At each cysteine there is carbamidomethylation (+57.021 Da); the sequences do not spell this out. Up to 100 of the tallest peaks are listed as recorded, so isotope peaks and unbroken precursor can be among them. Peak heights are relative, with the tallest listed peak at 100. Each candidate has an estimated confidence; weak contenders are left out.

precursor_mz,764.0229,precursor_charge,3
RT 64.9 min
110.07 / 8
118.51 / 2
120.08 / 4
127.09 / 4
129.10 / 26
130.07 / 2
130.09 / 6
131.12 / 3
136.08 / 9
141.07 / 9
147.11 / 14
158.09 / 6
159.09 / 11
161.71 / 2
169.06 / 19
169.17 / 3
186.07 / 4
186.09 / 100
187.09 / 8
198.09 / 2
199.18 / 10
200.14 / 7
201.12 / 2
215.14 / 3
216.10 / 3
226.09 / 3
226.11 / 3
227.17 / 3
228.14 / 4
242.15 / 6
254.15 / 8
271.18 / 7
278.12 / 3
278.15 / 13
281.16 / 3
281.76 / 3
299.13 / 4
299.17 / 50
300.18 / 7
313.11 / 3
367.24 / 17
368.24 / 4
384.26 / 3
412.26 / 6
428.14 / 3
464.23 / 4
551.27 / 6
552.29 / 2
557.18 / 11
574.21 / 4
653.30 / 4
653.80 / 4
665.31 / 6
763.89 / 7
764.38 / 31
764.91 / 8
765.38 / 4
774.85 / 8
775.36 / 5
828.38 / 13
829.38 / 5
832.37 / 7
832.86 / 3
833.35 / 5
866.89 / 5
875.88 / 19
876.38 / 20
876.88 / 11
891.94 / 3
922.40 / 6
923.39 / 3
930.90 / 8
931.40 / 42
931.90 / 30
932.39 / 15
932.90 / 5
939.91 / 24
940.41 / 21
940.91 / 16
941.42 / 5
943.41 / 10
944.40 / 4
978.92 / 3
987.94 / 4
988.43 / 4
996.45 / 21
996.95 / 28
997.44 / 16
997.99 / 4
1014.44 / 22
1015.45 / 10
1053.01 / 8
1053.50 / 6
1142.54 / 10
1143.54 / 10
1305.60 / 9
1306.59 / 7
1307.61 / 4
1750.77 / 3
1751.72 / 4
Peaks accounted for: 129.10 is y1-H2O, 130.09 is y1-NH3, 136.08 is imm. Y, 147.11 is y1, 158.09 is a2, 159.09 is imm. W, 169.06 is b2-NH3, 186.09 is b2, 187.09 is b2 iso1, 199.18 is internal-LI-CO, 200.14 is internal-KA, 216.10 is internal-QS, 227.17 is internal-LI, 228.14 is internal-NL, 242.15 is internal-IQ, 271.18 is a3, 278.15 is y2, 281.16 is b3-H2O, 299.17 is b3, 300.18 is b3 iso1, 384.26 is a4, 412.26 is b4, 464.23 is y3, 551.27 is y4, 653.30 is y10(2+), 653.80 is y10(2+) iso1, 665.31 is y5, 774.85 is y12(2+), 828.38 is y6, 829.38 is y6 iso1, 832.37 is y13(2+), 875.88 is y14(2+), 876.38 is y14(2+) iso1, 876.88 is y14(2+) iso2, 930.90 is y15-H2O(2+), 931.40 is y15-NH3(2+), 931.90 is y15-NH3(2+) iso1, 932.39 is y15-NH3(2+) iso2, 932.90 is y15-NH3(2+) iso3, 939.91 is y15(2+), 940.41 is y15(2+) iso1, 940.91 is y15(2+) iso2, 941.42 is y15(2+) iso3, 943.41 is y7, 987.94 is y16-NH3(2+), 988.43 is y16-NH3(2+) iso1, 996.45 is y16(2+), 996.95 is y16(2+) iso1, 997.44 is y16(2+) iso2, 1014.44 is y8, 1015.45 is y8 iso1, 1142.54 is y9, 1143.54 is y9 iso1, 1305.60 is y10
Top candidate: ANLIQSDNEYKADYNSWMK - 0.99
Formula: C100H148N26O34S | Theoretical neutral mass: 2289.0372 Da | Mass error: +4.2 ppm | Matched intensity: 75% | Bond coverage: 16 of 18 | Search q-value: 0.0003 | Source protein: Nebulin isoform X1 (NEB, A0ABM5F1Q5) | Location: 935-953 | Organism: Pogona vitticeps

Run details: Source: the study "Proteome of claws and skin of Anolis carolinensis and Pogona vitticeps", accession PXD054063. The study's record names Anolis carolinensis and Pogona vitticeps. The sample: material: back skin. The peptides result from digestion with trypsin. MS instrument: Orbitrap Exploris 480 | fragmentation: HCD.